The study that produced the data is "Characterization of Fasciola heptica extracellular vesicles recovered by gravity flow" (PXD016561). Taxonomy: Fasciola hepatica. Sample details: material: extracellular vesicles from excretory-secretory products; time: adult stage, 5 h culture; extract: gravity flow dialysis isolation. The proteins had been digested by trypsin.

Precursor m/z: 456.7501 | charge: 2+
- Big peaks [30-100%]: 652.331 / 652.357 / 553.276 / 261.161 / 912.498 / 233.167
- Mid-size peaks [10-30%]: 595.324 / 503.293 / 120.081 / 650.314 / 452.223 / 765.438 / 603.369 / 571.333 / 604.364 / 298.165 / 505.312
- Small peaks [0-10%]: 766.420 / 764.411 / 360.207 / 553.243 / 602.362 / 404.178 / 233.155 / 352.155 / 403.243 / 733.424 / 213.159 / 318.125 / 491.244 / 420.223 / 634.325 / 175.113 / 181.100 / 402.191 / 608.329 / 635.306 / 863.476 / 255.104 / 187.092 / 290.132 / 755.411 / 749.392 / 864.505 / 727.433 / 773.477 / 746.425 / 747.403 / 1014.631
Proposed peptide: FLVTYNR, 95%
Modified residues: none | Formula: C43H65N11O11 | Matched intensity: 50% | Cleavages seen: 4 of 6 | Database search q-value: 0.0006 | Organism: Fasciola hepatica
Ion assignments: 452.223 y3, 553.276 y4, 652.331 y5, 765.438 y6, 261.161 b2, 634.325 y5-H2O, 635.306 y5-NH3, 747.403 y6-H2O, 233.167 a2, 912.498 precursor, 213.159 LV internal, 120.081 Imm-F